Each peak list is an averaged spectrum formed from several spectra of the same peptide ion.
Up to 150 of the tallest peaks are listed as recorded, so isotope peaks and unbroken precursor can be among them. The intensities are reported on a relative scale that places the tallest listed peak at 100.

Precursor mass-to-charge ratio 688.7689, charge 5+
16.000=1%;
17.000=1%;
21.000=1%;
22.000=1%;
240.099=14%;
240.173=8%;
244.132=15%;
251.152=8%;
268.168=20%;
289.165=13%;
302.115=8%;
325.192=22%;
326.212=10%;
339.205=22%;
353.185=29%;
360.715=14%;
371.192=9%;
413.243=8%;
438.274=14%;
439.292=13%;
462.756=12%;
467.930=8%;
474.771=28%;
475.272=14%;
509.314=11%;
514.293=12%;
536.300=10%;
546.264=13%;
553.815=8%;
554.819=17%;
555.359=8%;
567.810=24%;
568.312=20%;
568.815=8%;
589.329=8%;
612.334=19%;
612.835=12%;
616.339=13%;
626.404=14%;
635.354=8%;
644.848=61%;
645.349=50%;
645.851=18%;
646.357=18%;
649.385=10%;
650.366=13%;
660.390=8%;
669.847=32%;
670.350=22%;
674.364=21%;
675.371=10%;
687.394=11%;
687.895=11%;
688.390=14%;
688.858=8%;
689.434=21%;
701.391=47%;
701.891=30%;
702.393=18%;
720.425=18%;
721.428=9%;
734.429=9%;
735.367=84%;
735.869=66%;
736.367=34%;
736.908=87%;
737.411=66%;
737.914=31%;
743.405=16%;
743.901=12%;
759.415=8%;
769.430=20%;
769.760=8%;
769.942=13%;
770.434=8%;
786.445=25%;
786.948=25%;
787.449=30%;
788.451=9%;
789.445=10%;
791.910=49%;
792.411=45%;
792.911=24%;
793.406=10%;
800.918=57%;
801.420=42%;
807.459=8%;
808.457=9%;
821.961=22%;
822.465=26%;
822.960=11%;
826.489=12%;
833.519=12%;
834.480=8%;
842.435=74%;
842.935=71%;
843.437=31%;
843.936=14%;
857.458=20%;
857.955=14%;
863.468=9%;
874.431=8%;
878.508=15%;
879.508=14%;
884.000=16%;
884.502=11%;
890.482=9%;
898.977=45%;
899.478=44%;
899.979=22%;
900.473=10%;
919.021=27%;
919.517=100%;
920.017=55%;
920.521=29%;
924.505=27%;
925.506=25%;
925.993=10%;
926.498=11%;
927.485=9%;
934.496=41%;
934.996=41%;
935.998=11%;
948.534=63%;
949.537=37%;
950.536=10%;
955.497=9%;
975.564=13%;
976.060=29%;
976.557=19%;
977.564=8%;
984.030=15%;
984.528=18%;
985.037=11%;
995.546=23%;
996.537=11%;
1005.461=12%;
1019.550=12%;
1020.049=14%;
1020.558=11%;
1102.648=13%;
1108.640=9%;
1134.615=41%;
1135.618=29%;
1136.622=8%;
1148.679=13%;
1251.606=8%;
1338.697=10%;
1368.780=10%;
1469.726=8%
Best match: LR[Deamidated]HELALDWPGIAVALTLMDDIAHLKQENR
Certainty: 99%
Chemical formula: C153H247N43O45S | Backbone bonds with an ion: 17 of 29 | Source protein: Chaperone modulatory protein CbpM (cbpM, P63264) | Position in protein: 59-88 | Organism: Escherichia coli | Residues whose order the peaks leave open: L1-L5, A6-I12, Q27-E28, N29-R30
Ions assigned: {"735.367": "y12^2", "842.435": "y14^2", "842.935": "y14^2 M+1", "735.869": "y12^2 M+1", "791.910": "y13^2", "701.391": "b19^3", "898.977": "y15^2", "792.411": "y13^2 M+1", "899.478": "y15^2 M+1", "934.496": "y16^2", "934.996": "y16^2 M+1", "736.367": "y12^2 M+2", "669.847": "y11^2", "843.437": "y14^2 M+2", "787.449": "y6", "924.505": "y7", "925.506": "y7 M+1", "792.911": "y13^2 M+2", "995.546": "y8", "899.979": "y15^2 M+2", "670.350": "y11^2 M+1", "339.205": "internal PGIA", "674.364": "y5", "268.168": "internal PGI", "769.430": "y6-H2O", "612.334": "y10^2", "984.528": "y17^2 M+1", "554.819": "y9^2", "984.030": "y17^2", "438.274": "internal PGIAV", "843.936": "y14^2 M+3", "1020.049": "y18^2 M+1", "289.165": "y2", "650.366": "b5", "546.264": "y4", "1019.550": "y18^2", "612.835": "y10^2 M+1", "462.756": "y7^2", "509.314": "internal PGIAVA", "985.037": "y17^2 M+2", "996.537": "y8 M+1", "1020.558": "y18^2 M+2", "926.498": "y7 M+2", "1338.697": "y11", "900.473": "y15^2 M+3", "793.406": "y13^2 M+3", "675.371": "y5 M+1", "1108.640": "y9", "788.451": "y6 M+1", "1469.726": "y12", "413.243": "internal LALD", "770.434": "y6-H2O M+1"}

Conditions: Sampled organism(s): Escherichia coli. MS2 fragmentation method: HCD.